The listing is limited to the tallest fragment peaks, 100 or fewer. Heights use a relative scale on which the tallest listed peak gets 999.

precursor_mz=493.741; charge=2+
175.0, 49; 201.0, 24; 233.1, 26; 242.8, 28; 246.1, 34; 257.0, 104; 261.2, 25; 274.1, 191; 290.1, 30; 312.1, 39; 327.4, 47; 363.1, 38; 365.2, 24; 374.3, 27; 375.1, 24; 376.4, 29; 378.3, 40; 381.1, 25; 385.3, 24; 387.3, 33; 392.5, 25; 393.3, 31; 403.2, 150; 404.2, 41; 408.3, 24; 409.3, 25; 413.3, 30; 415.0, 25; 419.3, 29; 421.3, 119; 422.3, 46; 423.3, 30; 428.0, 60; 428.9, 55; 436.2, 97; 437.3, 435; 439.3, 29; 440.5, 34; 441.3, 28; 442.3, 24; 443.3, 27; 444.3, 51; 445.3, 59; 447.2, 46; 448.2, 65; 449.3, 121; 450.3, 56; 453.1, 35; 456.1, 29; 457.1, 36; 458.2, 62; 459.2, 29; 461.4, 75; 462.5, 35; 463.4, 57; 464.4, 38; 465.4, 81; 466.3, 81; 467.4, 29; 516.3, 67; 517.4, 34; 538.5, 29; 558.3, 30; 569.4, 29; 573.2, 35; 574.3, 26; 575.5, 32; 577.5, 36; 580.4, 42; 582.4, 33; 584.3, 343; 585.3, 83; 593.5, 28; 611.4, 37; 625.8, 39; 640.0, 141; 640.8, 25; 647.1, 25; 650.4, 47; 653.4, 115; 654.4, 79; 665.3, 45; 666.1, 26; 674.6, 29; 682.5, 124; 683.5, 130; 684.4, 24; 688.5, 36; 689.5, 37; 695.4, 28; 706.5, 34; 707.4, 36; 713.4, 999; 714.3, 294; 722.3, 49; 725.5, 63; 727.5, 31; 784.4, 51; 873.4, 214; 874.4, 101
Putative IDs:
1. IC[+57.0215]EYFVR | firm, 99%
Elemental formula: C45H67N11O12S
Calculated mass: 985.4691 Da
Share of listed intensity explained: 44%
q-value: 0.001
Source protein: Uridylate kinase (pyrH, Q600A4)
Position in protein: 108-114
Protein's organism: Mesomycoplasma hyopneumoniae
Observed mass: 985.467 Da
Residues whose order the peaks leave open: F5-V6
Fragment ions: 175.0 y1, 246.1 a2, 274.1 b2 or y2, 403.2 b3, 421.3 y3, 422.3 y3 iso1, 437.3 y6^2+, 584.3 y4, 585.3 y4 iso1, 713.4 y5, 714.3 y5 iso1, 873.4 y6, 874.4 y6 iso1

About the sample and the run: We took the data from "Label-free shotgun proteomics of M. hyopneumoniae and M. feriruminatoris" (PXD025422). Species listed for the study: Mesomycoplasma hyopneumoniae 232 and Mycoplasma feriruminatoris. The sample: strain: 232; material: cells; medium: Hayflick medium without glucose with 0.5% sodium pyruvate; time: 48 h growth. Enzyme used for proteolysis: trypsin. MS instrument: LTQ Orbitrap Velos | fragmentation: CID. Fragment masses are of low resolution, good to about 0.5 m/z.